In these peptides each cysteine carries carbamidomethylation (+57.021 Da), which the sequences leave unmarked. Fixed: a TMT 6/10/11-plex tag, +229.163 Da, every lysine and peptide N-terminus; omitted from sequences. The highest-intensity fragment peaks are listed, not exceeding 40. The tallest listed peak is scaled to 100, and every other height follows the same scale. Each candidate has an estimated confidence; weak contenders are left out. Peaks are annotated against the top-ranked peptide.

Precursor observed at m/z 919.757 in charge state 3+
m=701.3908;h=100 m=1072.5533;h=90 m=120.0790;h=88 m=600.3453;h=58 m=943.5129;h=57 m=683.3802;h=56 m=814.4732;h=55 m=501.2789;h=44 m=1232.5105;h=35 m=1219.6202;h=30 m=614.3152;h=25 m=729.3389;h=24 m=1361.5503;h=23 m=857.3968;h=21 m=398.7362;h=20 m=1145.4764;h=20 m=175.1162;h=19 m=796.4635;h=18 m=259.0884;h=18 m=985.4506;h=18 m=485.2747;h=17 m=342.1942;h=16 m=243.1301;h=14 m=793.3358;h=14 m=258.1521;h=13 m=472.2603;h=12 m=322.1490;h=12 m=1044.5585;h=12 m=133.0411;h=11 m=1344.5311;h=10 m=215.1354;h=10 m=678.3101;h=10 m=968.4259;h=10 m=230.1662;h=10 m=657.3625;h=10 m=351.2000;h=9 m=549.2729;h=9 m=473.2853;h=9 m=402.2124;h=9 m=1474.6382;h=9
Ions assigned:
- Imm-F, 120.08
- Imm-C(cam), 133.04
- y1+, 175.12
- int. TI, 215.14
- tag ion, 230.17
- int. IE, 243.13
- y2-CH4SO+, 258.15
- int. EE, 259.09
- y2+, 322.15
- b2+, 402.21
- a3+, 473.29
- y4-CH4SO+, 485.27
- b3+, 501.28
- y4+, 549.27
- b4+, 600.35
- y5-CH4SO+, 614.32
- y5+, 678.31
- b5-H2O+, 683.38
- b5+, 701.39
- y6-CH4SO+, 729.34
- y6+, 793.34
- b6-H2O+, 796.46
- b6+, 814.47
- y7-CH4SO+, 857.40
- b7+, 943.51
- y8-CH4SO+, 985.45
- a8+, 1044.56
- b8+, 1072.55
- y9-CH4SO+, 1145.48
- b9+, 1219.62
- y10-CH4SO+, 1232.51
- y11-CH4SO+, 1361.55
- y12-CH4SO+, 1474.64
Proposed sequence: DGVVTIEEFIESCQQDENIM(ox)R
Probability: 99%
Could also be: n/a
PTMs: oxidation on M20 | Elemental formula: C112[13C]4H186N29[15N]O43S2 | Monoisotopic mass: 2756.2836 Da | Matched intensity: 92% | Bonds covered: 13 of 20 | Organism: Mus musculus | Measured neutral mass: 2756.249 Da | Order not shown by the fragments: D1-G2, I10-Q15, N18-I19

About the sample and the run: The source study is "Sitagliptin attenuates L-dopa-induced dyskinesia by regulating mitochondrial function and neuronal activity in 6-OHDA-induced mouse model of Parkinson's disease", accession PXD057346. The biological material was derived from Mus musculus. Sample details: run type: fraction series; material: striatum; mixed conditions: vehicle + L-dopa and sitagliptin + L-dopa; fraction: fraction 01. The peptides result from digestion with trypsin. Spectra were acquired by HCD fragmentation; the instrument was Orbitrap Exploris 240.